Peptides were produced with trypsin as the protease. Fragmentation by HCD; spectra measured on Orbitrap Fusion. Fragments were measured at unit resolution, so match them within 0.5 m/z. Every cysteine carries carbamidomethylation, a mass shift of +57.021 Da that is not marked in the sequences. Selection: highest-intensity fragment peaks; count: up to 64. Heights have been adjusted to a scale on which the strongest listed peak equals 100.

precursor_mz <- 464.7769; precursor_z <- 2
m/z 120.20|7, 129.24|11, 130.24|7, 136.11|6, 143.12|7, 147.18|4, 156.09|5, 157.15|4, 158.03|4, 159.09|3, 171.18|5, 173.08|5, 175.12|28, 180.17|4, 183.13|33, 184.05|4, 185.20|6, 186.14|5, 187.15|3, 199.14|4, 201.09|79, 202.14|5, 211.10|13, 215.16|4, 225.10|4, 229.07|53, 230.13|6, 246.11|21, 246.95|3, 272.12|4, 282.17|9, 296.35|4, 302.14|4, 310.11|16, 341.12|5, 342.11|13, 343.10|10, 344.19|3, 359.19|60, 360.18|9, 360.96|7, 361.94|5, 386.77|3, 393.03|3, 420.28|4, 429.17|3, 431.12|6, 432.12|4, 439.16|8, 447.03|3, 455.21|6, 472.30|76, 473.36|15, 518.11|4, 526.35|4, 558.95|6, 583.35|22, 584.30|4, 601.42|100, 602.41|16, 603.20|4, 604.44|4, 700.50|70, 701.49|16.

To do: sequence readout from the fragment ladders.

Charge 2+ and m/z 464.7769 put the neutral mass of the precursor at 927.539 Da.

With water plus a proton (19.018) as the starting point, the y ladder from the C-terminus reads:
y1 175.12: +156.10 = R
y2 246.11: +70.99 = A
y3 359.19: +113.08 = L/I
y4 472.30: +113.11 = L/I
y5 601.42: +129.12 = E
y6 700.50: +99.08 = V
Taking the last y ion from MH+ leaves 228.05 = maybe D + L/I, or E + V, or M + P, or N + N; order not shown

The steps fix [228.05]VELLAR, where a mass stands for residues that they leave open. L is written for L/I.

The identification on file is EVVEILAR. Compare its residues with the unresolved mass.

228.05 Da is EV, whose residues add up to 228.111.
Its calculated mass is 927.539 Da, and the precursor gives 927.539.

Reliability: near certain, 99%
Interpreted peaks: 175.12 = y1, 201.09 = a2, 211.10 = b2-H2O, 229.07 = b2, 246.11 = y2, 310.11 = b3-H2O, 359.19 = y3, 360.18 = y3 M+1, 439.16 = b4-H2O, 472.30 = y4, 473.36 = y4 M+1, 583.35 = y5-H2O, 601.42 = y5, 602.41 = y5 M+1, 700.50 = y6, 701.49 = y6 M+1